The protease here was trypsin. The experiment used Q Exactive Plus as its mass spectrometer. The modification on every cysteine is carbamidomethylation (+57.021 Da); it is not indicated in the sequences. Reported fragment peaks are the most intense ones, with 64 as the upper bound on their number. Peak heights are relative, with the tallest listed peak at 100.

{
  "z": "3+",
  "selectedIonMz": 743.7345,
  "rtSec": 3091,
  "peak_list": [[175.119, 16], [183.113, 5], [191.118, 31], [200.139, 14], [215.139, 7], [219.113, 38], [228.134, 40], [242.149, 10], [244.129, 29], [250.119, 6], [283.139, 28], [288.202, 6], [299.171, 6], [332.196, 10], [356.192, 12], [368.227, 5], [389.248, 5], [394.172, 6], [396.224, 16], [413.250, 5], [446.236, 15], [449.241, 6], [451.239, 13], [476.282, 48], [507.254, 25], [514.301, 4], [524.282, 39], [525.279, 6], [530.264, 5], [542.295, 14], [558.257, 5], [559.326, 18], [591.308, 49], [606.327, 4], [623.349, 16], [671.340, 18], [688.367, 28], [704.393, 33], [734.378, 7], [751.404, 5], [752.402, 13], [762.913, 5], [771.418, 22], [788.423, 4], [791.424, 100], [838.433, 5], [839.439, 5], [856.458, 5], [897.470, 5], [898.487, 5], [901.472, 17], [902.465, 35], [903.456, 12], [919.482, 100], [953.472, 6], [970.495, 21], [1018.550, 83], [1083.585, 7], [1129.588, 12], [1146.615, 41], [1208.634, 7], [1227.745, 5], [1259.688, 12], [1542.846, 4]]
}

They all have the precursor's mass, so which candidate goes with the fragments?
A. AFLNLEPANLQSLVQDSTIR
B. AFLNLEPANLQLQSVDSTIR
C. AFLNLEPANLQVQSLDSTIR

C
The number of matched b and y ions is 17 for A, 17 for B and 20 for C.

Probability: 0.99
Assigned peaks: 175.119 = y(1) +R; 288.202 = y(2) +I; 389.248 = y(3) +T; 476.282 = y(4) +S; 591.308 = y(5) +D; 704.393 = y(6) +L; 791.424 = y(7) +S; 919.482 = y(8) +Q; 1018.550 = y(9) +V; 1146.615 = y(10) +Q; 1259.688 = y(11) +L; 771.418 = y(14)(2+) +PAN; 219.113 = b(2) +AF; 332.196 = b(3) +L; 446.236 = b(4) +N; 559.326 = b(5) +L; 688.367 = b(6) +E; 856.458 = b(8) +PA; 970.495 = b(9) +N; 1083.585 = b(10) +L; 901.472 = y(8)-18; 902.465 = y(8)-17; 451.239 = y(8)-18(2+); 1129.588 = y(10)-17; 762.913 = y(14)-17(2+); 542.295 = b(5)-17; 671.340 = b(6)-17; 953.472 = b(9)-17; 191.118 = a(2); 200.139 = internal-LN-28; 215.139 = internal-TI; 228.134 = internal-LN; 242.149 = internal-LQ; 283.139 = internal-PAN; 299.171 = internal-ANL; 356.192 = internal-NLQ; 396.224 = internal-PANL; 524.282 = internal-PANLQ; 623.349 = internal-PANLQV